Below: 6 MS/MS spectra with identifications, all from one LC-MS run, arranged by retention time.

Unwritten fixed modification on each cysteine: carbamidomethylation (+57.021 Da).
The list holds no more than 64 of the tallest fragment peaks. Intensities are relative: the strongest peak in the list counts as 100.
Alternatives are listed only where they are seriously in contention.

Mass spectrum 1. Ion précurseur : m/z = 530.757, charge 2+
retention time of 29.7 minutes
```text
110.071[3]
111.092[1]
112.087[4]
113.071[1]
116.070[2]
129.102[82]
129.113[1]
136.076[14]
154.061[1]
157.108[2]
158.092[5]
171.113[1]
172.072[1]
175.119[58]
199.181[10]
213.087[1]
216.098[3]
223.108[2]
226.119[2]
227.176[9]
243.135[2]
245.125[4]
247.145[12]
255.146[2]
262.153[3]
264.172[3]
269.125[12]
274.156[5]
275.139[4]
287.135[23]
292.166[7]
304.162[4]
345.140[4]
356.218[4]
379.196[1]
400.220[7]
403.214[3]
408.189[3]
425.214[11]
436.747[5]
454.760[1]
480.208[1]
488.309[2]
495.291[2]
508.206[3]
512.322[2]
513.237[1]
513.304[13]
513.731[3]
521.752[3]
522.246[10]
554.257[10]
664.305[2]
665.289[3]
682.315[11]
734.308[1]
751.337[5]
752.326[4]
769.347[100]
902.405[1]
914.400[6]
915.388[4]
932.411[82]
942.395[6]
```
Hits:
  KYSQEYSR, probability 99%
Modifications: none
Calculated monoisotopic mass: 1059.4985 Da
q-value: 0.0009
Protein: DNA gyrase subunit B (gyrB, A0A857DEN0)
Protein's organism: Dehalobacter restrictus
Residues whose order the peaks leave open: none
Assigned peaks:
```text
110.071[3] (n/a)
111.092[1] (n/a)
112.087[4] (imm(R-NH3))
113.071[1] (n/a)
116.070[2] (n/a)
129.102[82] (n/a)
129.113[1] (imm(R))
136.076[14] (imm(Y))
154.061[1] (n/a)
157.108[2] (y1-H2O+)
158.092[5] (y1-NH3+)
171.113[1] (n/a)
172.072[1] (n/a)
175.119[58] (y1+)
199.181[10] (n/a)
213.087[1] (n/a)
216.098[3] (int. SQ)
223.108[2] (n/a)
226.119[2] (n/a)
227.176[9] (n/a)
243.135[2] (n/a)
245.125[4] (y2-NH3+)
247.145[12] (n/a)
255.146[2] (n/a)
262.153[3] (y2+)
264.172[3] (a2+)
269.125[12] (n/a)
274.156[5] (b2-H2O+)
275.139[4] (b2-NH3+)
287.135[23] (n/a)
292.166[7] (b2+)
304.162[4] (n/a)
345.140[4] (int. SQE)
356.218[4] (n/a)
379.196[1] (b3+)
400.220[7] (n/a)
403.214[3] (n/a)
408.189[3] (y3-NH3+)
425.214[11] (y3+)
436.747[5] (n/a)
454.760[1] (n/a)
480.208[1] (n/a)
488.309[2] (n/a)
495.291[2] (n/a)
508.206[3] (int. YSQE)
512.322[2] (n/a)
513.237[1] (n/a)
513.304[13] (n/a)
513.731[3] (n/a)
521.752[3] (parent-H2O++)
522.246[10] (parent-NH3++)
554.257[10] (y4+)
664.305[2] (y5-H2O+)
665.289[3] (y5-NH3+)
682.315[11] (y5+)
734.308[1] (n/a)
751.337[5] (y6-H2O+)
752.326[4] (y6-NH3+)
769.347[100] (y6+)
902.405[1] (n/a)
914.400[6] (y7-H2O+)
915.388[4] (y7-NH3+)
932.411[82] (y7+)
942.395[6] (n/a)
```

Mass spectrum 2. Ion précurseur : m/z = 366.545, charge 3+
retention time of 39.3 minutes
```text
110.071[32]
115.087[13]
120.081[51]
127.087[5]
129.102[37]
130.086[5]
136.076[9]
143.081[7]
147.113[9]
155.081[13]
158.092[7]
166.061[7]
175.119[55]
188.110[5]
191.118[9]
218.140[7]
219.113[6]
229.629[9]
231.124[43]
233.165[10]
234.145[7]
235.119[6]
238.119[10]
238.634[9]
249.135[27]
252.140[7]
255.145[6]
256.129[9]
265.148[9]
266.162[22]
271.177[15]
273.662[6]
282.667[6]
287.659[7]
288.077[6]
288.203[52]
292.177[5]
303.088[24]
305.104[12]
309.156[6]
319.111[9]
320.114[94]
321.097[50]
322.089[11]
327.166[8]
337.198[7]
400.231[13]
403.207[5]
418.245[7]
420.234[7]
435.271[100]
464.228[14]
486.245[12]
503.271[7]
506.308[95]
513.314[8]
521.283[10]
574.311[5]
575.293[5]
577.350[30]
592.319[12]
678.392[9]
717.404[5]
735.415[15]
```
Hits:
  KHPGTAAFLR, probability 99%
Modifications: none
Calculated monoisotopic mass: 1096.6142 Da
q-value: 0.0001
Protein: MerR family transcriptional regulator (GQ588_08335, A0A857DJ51)
Protein's organism: Dehalobacter restrictus
Residues whose order the peaks leave open: K1-H2
Assigned peaks:
```text
110.071[32] (imm(H))
115.087[13] (int. AA-CO)
120.081[51] (imm(F))
127.087[5] (int. PG-CO)
129.102[37] (n/a)
130.086[5] (n/a)
136.076[9] (n/a)
143.081[7] (int. AA)
147.113[9] (n/a)
155.081[13] (int. PG)
158.092[7] (y1-NH3+)
166.061[7] (n/a)
175.119[55] (y1+)
188.110[5] (n/a)
191.118[9] (int. AF-CO)
218.140[7] (y3++)
219.113[6] (int. AF)
229.629[9] (n/a)
231.124[43] (n/a)
233.165[10] (n/a)
234.145[7] (n/a)
235.119[6] (int. HP)
238.119[10] (int. PGT-H2O)
238.634[9] (n/a)
249.135[27] (b2-NH3+)
252.140[7] (b5-H2O++)
255.145[6] (n/a)
256.129[9] (int. PGT)
265.148[9] (n/a)
266.162[22] (b2+)
271.177[15] (y2-NH3+)
273.662[6] (n/a)
282.667[6] (n/a)
287.659[7] (b6-H2O++)
288.077[6] (n/a)
288.203[52] (y2+)
292.177[5] (n/a)
303.088[24] (n/a)
305.104[12] (n/a)
309.156[6] (n/a)
319.111[9] (n/a)
320.114[94] (n/a)
321.097[50] (n/a)
322.089[11] (n/a)
327.166[8] (int. PGTA)
337.198[7] (n/a)
400.231[13] (n/a)
403.207[5] (b4-NH3+)
418.245[7] (y3-NH3+)
420.234[7] (b4+)
435.271[100] (y3+)
464.228[14] (n/a)
486.245[12] (n/a)
503.271[7] (b5-H2O+)
506.308[95] (y4+)
513.314[8] (n/a)
521.283[10] (b5+)
574.311[5] (b6-H2O+)
575.293[5] (b6-NH3+)
577.350[30] (y5+)
592.319[12] (b6+)
678.392[9] (y6+)
717.404[5] (y7-H2O+)
735.415[15] (y7+)
```

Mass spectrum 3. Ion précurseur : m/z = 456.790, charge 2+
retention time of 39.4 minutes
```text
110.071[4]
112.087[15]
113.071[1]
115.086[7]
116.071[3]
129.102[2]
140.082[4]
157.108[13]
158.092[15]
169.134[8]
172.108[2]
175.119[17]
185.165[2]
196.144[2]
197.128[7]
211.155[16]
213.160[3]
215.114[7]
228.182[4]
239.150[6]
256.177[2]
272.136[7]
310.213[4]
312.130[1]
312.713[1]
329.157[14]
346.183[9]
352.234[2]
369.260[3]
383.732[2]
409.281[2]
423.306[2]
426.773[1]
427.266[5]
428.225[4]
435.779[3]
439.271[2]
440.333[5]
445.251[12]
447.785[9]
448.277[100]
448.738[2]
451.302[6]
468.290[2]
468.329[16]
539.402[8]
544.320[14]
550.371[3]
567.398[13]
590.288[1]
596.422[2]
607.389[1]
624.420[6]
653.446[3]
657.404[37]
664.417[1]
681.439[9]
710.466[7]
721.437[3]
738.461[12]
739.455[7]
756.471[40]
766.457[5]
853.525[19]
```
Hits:
  RVLVVGGGR, probability 99%
Modifications: none
Calculated monoisotopic mass: 911.5665 Da
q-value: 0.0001
Protein: UDP-N-acetylmuramoylalanine--D-glutamate ligase (murD, A0A857DK51)
Protein's organism: Dehalobacter restrictus
Residues whose order the peaks leave open: none
Assigned peaks:
```text
110.071[4] (n/a)
112.087[15] (imm(R-NH3))
113.071[1] (n/a)
115.086[7] (n/a)
116.071[3] (n/a)
129.102[2] (n/a)
140.082[4] (n/a)
157.108[13] (y1-H2O+)
158.092[15] (y1-NH3+)
169.134[8] (n/a)
172.108[2] (n/a)
175.119[17] (y1+)
185.165[2] (int. VL-CO)
196.144[2] (n/a)
197.128[7] (n/a)
211.155[16] (n/a)
213.160[3] (int. VL)
215.114[7] (y2-NH3+)
228.182[4] (a2+)
239.150[6] (b2-NH3+)
256.177[2] (b2+)
272.136[7] (y3-NH3+)
310.213[4] (n/a)
312.130[1] (n/a)
312.713[1] (b6++)
329.157[14] (y4-NH3+)
346.183[9] (y4+)
352.234[2] (b3-NH3+)
369.260[3] (b3+)
383.732[2] (n/a)
409.281[2] (n/a)
423.306[2] (n/a)
426.773[1] (n/a)
427.266[5] (n/a)
428.225[4] (y5-NH3+)
435.779[3] (n/a)
439.271[2] (n/a)
440.333[5] (a4+)
445.251[12] (y5+)
447.785[9] (parent-H2O++)
448.277[100] (parent-NH3++)
448.738[2] (n/a)
451.302[6] (b4-NH3+)
468.290[2] (n/a)
468.329[16] (b4+)
539.402[8] (a5+)
544.320[14] (y6+)
550.371[3] (b5-NH3+)
567.398[13] (b5+)
590.288[1] (n/a)
596.422[2] (a6+)
607.389[1] (b6-NH3+)
624.420[6] (b6+)
653.446[3] (a7+)
657.404[37] (y7+)
664.417[1] (b7-NH3+)
681.439[9] (b7+)
710.466[7] (a8+)
721.437[3] (b8-NH3+)
738.461[12] (b8+)
739.455[7] (n/a)
756.471[40] (y8+)
766.457[5] (n/a)
853.525[19] (n/a)
```

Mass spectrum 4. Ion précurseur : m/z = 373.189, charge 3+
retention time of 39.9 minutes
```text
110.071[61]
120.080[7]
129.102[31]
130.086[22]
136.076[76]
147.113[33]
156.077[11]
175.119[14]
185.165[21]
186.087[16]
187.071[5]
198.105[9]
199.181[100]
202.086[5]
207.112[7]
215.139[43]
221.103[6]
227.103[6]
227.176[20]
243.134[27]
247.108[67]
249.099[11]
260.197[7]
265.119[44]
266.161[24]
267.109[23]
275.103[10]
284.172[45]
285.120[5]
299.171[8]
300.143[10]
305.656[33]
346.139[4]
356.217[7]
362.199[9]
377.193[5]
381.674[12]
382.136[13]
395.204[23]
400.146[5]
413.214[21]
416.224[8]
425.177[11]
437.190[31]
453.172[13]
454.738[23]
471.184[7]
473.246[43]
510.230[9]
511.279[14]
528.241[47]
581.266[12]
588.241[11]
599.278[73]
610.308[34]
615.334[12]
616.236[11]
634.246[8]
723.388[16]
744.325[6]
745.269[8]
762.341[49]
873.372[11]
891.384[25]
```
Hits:
  LIEYADEHK, probability 99%
Modifications: none
Calculated monoisotopic mass: 1116.5451 Da
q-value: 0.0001
Protein: Molybdenum cofactor biosynthesis protein (GQ588_12055, A0A857DLJ8)
Protein's organism: Dehalobacter restrictus
Residues whose order the peaks leave open: none
Assigned peaks:
```text
110.071[61] (imm(H))
120.080[7] (n/a)
129.102[31] (y1-H2O+)
130.086[22] (y1-NH3+)
136.076[76] (imm(Y))
147.113[33] (y1+)
156.077[11] (n/a)
175.119[14] (n/a)
185.165[21] (n/a)
186.087[16] (n/a)
187.071[5] (int. AD)
198.105[9] (y3-H2O++)
199.181[100] (a2+)
202.086[5] (n/a)
207.112[7] (y3++)
215.139[43] (int. IE-CO)
221.103[6] (n/a)
227.103[6] (n/a)
227.176[20] (b2+)
243.134[27] (int. IE)
247.108[67] (n/a)
249.099[11] (int. EH-H2O)
260.197[7] (n/a)
265.119[44] (n/a)
266.161[24] (y2-H2O+)
267.109[23] (int. EH)
275.103[10] (n/a)
284.172[45] (y2+)
285.120[5] (n/a)
299.171[8] (n/a)
300.143[10] (y5++)
305.656[33] (n/a)
346.139[4] (n/a)
356.217[7] (b3+)
362.199[9] (n/a)
377.193[5] (n/a)
381.674[12] (y6++)
382.136[13] (int. DEH)
395.204[23] (y3-H2O+)
400.146[5] (n/a)
413.214[21] (y3+)
416.224[8] (n/a)
425.177[11] (n/a)
437.190[31] (y7-H2O++)
453.172[13] (int. ADEH)
454.738[23] (n/a)
471.184[7] (n/a)
473.246[43] (n/a)
510.230[9] (y4-H2O+)
511.279[14] (n/a)
528.241[47] (y4+)
581.266[12] (y5-H2O+)
588.241[11] (n/a)
599.278[73] (y5+)
610.308[34] (n/a)
615.334[12] (n/a)
616.236[11] (n/a)
634.246[8] (n/a)
723.388[16] (n/a)
744.325[6] (y6-H2O+)
745.269[8] (n/a)
762.341[49] (y6+)
873.372[11] (y7-H2O+)
891.384[25] (y7+)
```

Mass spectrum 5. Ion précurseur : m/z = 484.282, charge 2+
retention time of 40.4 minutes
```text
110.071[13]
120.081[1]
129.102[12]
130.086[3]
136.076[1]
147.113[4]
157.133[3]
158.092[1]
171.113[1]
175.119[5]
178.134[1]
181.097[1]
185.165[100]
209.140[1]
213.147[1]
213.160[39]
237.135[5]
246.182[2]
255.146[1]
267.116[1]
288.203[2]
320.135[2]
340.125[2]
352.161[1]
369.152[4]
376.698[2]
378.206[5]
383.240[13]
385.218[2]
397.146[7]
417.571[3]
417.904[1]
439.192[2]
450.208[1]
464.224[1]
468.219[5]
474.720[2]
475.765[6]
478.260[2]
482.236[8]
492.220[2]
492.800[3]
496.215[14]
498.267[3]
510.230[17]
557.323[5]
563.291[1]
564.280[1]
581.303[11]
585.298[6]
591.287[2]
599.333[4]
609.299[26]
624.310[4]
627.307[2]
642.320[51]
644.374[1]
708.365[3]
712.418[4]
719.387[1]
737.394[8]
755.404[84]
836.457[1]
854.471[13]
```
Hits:
  IVIGSDHVK, probability 99%
Modifications: none
Calculated monoisotopic mass: 966.5498 Da
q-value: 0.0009
Protein: UDP-glucose 6-dehydrogenase (GQ588_09945, A0A857DJF3)
Protein's organism: Dehalobacter restrictus
Residues whose order the peaks leave open: none
Assigned peaks:
```text
110.071[13] (imm(H))
120.081[1] (n/a)
129.102[12] (y1-H2O+)
130.086[3] (y1-NH3+)
136.076[1] (n/a)
147.113[4] (y1+)
157.133[3] (n/a)
158.092[1] (n/a)
171.113[1] (int. IG)
175.119[5] (n/a)
178.134[1] (n/a)
181.097[1] (n/a)
185.165[100] (a2+)
209.140[1] (int. HV-CO)
213.147[1] (n/a)
213.160[39] (b2+)
237.135[5] (int. HV)
246.182[2] (y2+)
255.146[1] (n/a)
267.116[1] (n/a)
288.203[2] (n/a)
320.135[2] (n/a)
340.125[2] (int. SDH)
352.161[1] (int. DHV)
369.152[4] (n/a)
376.698[2] (n/a)
378.206[5] (y7++)
383.240[13] (y3+)
385.218[2] (n/a)
397.146[7] (int. GSDH)
417.571[3] (n/a)
417.904[1] (n/a)
439.192[2] (int. SDHV)
450.208[1] (n/a)
464.224[1] (n/a)
468.219[5] (n/a)
474.720[2] (n/a)
475.765[6] (parent-NH3++)
478.260[2] (n/a)
482.236[8] (n/a)
492.220[2] (n/a)
492.800[3] (n/a)
496.215[14] (n/a)
498.267[3] (y4+)
510.230[17] (n/a)
557.323[5] (n/a)
563.291[1] (n/a)
564.280[1] (n/a)
581.303[11] (n/a)
585.298[6] (y5+)
591.287[2] (n/a)
599.333[4] (n/a)
609.299[26] (n/a)
624.310[4] (y6-H2O+)
627.307[2] (n/a)
642.320[51] (y6+)
644.374[1] (n/a)
708.365[3] (n/a)
712.418[4] (n/a)
719.387[1] (n/a)
737.394[8] (y7-H2O+)
755.404[84] (y7+)
836.457[1] (y8-H2O+)
854.471[13] (y8+)
```

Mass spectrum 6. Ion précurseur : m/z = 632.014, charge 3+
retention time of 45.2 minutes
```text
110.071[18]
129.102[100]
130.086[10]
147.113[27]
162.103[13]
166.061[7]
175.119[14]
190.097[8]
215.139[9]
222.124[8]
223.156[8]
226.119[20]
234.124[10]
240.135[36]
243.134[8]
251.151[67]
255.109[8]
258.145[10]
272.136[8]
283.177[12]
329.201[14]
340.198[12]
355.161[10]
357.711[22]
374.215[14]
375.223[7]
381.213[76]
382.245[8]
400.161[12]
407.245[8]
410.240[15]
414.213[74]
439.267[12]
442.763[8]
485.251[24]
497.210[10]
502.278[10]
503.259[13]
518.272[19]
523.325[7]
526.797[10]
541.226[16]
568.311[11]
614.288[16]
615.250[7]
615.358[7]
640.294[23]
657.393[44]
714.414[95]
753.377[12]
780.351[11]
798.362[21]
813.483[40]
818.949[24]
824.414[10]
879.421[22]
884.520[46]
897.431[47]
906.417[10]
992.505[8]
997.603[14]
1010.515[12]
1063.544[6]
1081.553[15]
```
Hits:
  EKPQEGEVIAVGPGKVEK, probability 99%
Modifications: none
Calculated monoisotopic mass: 1893.0207 Da
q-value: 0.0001
Protein: Co-chaperonin GroES (groES, A0A857DJ27)
Protein's organism: Dehalobacter restrictus
Residues whose order the peaks leave open: E1-K2, P3-E7, P13-K15, V16-E17
Assigned peaks:
```text
110.071[18] (n/a)
129.102[100] (y1-H2O+)
130.086[10] (y1-NH3+)
147.113[27] (y1+)
162.103[13] (n/a)
166.061[7] (n/a)
175.119[14] (n/a)
190.097[8] (n/a)
215.139[9] (n/a)
222.124[8] (n/a)
223.156[8] (n/a)
226.119[20] (int. PQ)
234.124[10] (n/a)
240.135[36] (b2-H2O+)
243.134[8] (n/a)
251.151[67] (n/a)
255.109[8] (n/a)
258.145[10] (b2+)
272.136[8] (n/a)
283.177[12] (int. PGK)
329.201[14] (y6++)
340.198[12] (int. GPGK)
355.161[10] (int. PQE)
357.711[22] (y7++)
374.215[14] (n/a)
375.223[7] (y3+)
381.213[76] (n/a)
382.245[8] (int. PGKV)
400.161[12] (n/a)
407.245[8] (y8++)
410.240[15] (n/a)
414.213[74] (n/a)
439.267[12] (n/a)
442.763[8] (y9++)
485.251[24] (n/a)
497.210[10] (n/a)
502.278[10] (n/a)
503.259[13] (n/a)
518.272[19] (n/a)
523.325[7] (n/a)
526.797[10] (n/a)
541.226[16] (int. PQEGE)
568.311[11] (n/a)
614.288[16] (n/a)
615.250[7] (n/a)
615.358[7] (n/a)
640.294[23] (int. PQEGEV)
657.393[44] (y6+)
714.414[95] (y7+)
753.377[12] (n/a)
780.351[11] (b7-H2O+)
798.362[21] (b7+)
813.483[40] (y8+)
818.949[24] (y16++)
824.414[10] (n/a)
879.421[22] (b8-H2O+)
884.520[46] (y9+)
897.431[47] (b8+)
906.417[10] (n/a)
992.505[8] (b9-H2O+)
997.603[14] (y10+)
1010.515[12] (b9+)
1063.544[6] (b10-H2O+)
1081.553[15] (b10+)
```

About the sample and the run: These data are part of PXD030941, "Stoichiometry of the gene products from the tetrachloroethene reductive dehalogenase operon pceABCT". organism=Dehalobacter restrictus. Protease: trypsin. Instrument used: Orbitrap Exploris 480. Fragmentation used: HCD.